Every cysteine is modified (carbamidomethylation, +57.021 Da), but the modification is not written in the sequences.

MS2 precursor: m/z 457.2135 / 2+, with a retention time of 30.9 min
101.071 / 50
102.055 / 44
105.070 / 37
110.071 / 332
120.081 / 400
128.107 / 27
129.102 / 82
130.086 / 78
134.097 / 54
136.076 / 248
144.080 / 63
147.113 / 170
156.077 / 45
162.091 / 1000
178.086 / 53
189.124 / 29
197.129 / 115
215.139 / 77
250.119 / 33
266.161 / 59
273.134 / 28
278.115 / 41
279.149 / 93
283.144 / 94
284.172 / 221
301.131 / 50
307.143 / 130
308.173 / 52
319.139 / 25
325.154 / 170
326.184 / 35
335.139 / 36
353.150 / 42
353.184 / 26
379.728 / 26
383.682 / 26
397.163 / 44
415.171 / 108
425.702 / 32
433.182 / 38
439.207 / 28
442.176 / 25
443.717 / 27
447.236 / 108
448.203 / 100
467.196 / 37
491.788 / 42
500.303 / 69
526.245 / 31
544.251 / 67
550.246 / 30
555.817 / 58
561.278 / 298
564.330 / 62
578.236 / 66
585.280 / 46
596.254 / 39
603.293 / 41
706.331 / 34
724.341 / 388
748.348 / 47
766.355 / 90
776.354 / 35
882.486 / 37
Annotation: 147.113: y1+ +K | 284.172: y2+ +H | 447.236: y3+ +Y | 561.278: y4+ +N | 724.341: y5+ +Y | 353.150: b2+ +[Acetyl]-FY | 467.196: b3+ +N | 129.102: y1-H2O+ | 130.086: y1-NH3+ | 266.161: y2-H2O+ | 544.251: y4-NH3+ | 335.139: b2-H2O+ | 162.091: a1+ | 325.154: a2+ | 250.119: int(YN-CO) | 273.134: int(YH-CO) | 278.115: int(YN) | 301.131: int(YH) | 415.171: int(NYH) | 578.236: int(YNYH) | 110.071: imm. H | 120.081: imm. F | 136.076: imm. Y
Likeliest peptide: [Acetyl]-FYNYHK [high, 99%]
Modified residues: acetylation on the N-terminus
Elemental formula: C45H56N10O11
Calculated monoisotopic mass: 912.4130 Da
Bonds covered: 5 of 5
Species: Homo sapiens
Neutral mass: 912.412 Da
Order not shown by the fragments: none

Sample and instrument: This one is from Homo sapiens. Proteins were proteolysed with trypsin. Fragmentation was done with HCD.